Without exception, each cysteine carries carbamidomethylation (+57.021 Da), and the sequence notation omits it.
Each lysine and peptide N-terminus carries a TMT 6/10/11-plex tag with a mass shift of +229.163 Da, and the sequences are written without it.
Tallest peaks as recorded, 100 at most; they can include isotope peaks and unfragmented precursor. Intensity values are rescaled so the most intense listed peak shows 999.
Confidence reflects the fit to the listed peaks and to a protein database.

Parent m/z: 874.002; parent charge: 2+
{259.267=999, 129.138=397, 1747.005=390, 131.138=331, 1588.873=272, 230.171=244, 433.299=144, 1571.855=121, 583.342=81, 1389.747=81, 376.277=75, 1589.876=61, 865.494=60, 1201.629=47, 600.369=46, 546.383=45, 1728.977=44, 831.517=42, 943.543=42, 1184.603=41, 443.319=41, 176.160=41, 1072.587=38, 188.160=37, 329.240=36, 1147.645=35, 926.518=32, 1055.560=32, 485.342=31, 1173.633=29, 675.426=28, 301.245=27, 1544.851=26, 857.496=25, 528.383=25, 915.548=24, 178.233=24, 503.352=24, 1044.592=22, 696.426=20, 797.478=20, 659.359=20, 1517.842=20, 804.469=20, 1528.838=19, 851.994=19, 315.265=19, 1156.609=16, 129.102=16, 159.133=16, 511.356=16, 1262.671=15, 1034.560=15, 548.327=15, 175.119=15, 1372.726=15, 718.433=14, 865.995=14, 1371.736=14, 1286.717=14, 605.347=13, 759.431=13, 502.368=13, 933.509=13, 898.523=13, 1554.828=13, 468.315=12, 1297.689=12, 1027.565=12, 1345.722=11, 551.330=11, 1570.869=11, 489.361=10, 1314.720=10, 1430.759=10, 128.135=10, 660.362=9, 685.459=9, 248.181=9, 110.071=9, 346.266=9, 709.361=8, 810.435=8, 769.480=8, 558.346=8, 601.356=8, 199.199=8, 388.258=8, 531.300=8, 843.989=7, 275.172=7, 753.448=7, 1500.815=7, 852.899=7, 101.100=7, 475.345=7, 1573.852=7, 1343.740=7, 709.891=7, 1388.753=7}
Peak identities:
376.28: y1
433.30: y2
546.38: y3
675.43: y4
804.47: y5
933.51: y6
1034.56: y7
1147.65: y8
1262.67: y9
709.89: y10(2+)
329.24: b1
485.34: b2
600.37: b3
943.54: b6
1072.59: b7
1201.63: b8
1314.72: b9
1371.74: b10
468.32: b2-17
583.34: b3-17
696.43: b4-17
797.48: b5-17
926.52: b6-17
1055.56: b7-17
1184.60: b8-17
1297.69: b9-17
301.25: a1
915.55: a6
1044.59: a7
1173.63: a8
1286.72: a9
1343.74: a10
865.49: prec-17(2+)
1747.01: prec
230.17: tag ion
128.14: tag reporter
129.14: tag reporter
131.14: tag reporter
866.00: prec-17(2+) 13C
Best match: VRDLTEEELGK
Reliability: 99%
Formula: C70[13C]8H133N17[15N]2O25
Intensity explained: 51%
Protein's organism: Bacillus subtilis
Neutral mass: 1745.989 Da

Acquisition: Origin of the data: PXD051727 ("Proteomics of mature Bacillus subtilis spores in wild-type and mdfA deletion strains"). The origin of the sample is Bacillus subtilis PY79. Protein digestion was performed with trypsin. The data come from Orbitrap Fusion.